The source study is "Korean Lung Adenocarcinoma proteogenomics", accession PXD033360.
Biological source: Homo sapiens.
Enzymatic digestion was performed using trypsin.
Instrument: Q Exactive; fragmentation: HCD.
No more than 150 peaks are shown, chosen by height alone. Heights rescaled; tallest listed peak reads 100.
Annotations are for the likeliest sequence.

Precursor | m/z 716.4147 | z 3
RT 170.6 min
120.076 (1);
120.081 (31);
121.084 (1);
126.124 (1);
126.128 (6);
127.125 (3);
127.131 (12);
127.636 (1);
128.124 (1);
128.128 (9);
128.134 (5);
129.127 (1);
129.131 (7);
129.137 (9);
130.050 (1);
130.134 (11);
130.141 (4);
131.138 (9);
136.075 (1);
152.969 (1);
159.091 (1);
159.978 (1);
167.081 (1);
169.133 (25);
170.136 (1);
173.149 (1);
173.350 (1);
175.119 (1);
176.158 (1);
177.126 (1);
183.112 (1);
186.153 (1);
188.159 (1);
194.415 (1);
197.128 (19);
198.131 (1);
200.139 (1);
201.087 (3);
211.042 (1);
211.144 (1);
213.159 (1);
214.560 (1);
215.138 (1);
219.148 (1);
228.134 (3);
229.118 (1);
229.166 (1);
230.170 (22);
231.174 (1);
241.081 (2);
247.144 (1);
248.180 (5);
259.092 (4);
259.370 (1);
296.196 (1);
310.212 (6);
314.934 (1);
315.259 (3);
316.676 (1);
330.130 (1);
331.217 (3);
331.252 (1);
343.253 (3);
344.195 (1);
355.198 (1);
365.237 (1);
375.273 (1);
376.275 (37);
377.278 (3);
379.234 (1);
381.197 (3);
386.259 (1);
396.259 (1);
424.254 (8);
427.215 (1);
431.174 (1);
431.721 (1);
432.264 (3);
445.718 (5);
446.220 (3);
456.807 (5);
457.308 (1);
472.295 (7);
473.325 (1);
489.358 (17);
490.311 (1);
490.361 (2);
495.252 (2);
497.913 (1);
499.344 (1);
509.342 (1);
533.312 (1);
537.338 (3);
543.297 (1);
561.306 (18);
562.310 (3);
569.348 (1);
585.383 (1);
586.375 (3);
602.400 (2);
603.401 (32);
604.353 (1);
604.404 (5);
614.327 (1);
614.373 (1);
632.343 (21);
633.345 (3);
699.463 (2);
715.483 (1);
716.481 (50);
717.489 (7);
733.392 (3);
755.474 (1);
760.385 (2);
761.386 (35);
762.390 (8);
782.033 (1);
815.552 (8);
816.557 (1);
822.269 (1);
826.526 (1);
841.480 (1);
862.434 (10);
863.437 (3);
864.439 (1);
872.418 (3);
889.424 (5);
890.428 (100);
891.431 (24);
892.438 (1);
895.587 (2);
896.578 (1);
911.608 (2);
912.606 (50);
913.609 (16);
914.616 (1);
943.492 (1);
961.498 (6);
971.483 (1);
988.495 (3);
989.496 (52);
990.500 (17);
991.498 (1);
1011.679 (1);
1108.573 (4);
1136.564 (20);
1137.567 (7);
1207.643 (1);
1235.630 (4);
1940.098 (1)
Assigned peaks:
376.275  y1
489.358  y2
603.401  y3
815.552  y5
912.606  y6
456.807  y6(2+)
1011.679  y7
331.217  b1
432.264  b2
561.306  b3
632.343  b4
761.386  b5
890.428  b6
989.496  b7
1136.564  b8
1235.630  b9
586.375  y3-NH3
699.463  y4-NH3
895.587  y6-NH3
543.297  b3-H2O
614.327  b4-H2O
872.418  b6-H2O
971.483  b7-H2O
533.312  a3
604.353  a4
733.392  a5
862.434  a6
961.498  a7
1108.573  a8
1207.643  a9
169.133  int VP-CO
197.128  int VP
200.139  int LN-CO
201.087  int EA
213.159  int VL
219.148  int VF-CO
228.134  int LN
229.118  int EV
241.081  int EE-H2O
247.144  int VF
259.092  int EE
296.196  int VPV
310.212  int PVL
330.130  int EAE
344.195  int FVP
424.254  int PVLN
431.174  int TEAE
537.338  int PVLNI
120.081  imm F
230.170  whole tag
126.124  tag reporter
126.128  tag reporter
127.125  tag reporter
127.131  tag reporter
128.124  tag reporter
128.128  tag reporter
128.134  tag reporter
129.127  tag reporter
129.131  tag reporter
129.137  tag reporter
130.134  tag reporter
130.141  tag reporter
131.138  tag reporter
121.084  imm F isotope
170.136  int VP-CO isotope
198.131  int VP isotope
231.174  whole tag isotope
377.278  y1 isotope
457.308  y6(2+) isotope
490.361  y2 isotope
562.310  b3 isotope
604.404  y3 isotope
633.345  b4 isotope
762.390  b5 isotope
816.557  y5 isotope
863.437  a6 isotope
864.439  a6 2nd isotope
891.431  b6 isotope
892.438  b6 2nd isotope
913.609  y6 isotope
914.616  y6 2nd isotope
990.500  b7 isotope
991.498  b7 2nd isotope
1137.567  b8 isotope
Proposed peptides:
1. (tmt)-TTEAEEVFVPVLNIK(tmt) (very high)
PTMs: a TMT 6/10/11-plex tag on the N-terminus and a TMT 6/10/11-plex tag on K15
Elemental formula: C93[13C]8H165N19[15N]2O29
Mass error: -3.2 ppm
Intensity explained: 84%
Bonds covered: 13 of 14
Source protein: Exopolyphosphatase PRUNE1 (PRUNE1, Q86TP1)
Location: 45-59
Precursor neutral mass: 2146.222 Da
Residues the ladder does not order: V11-L12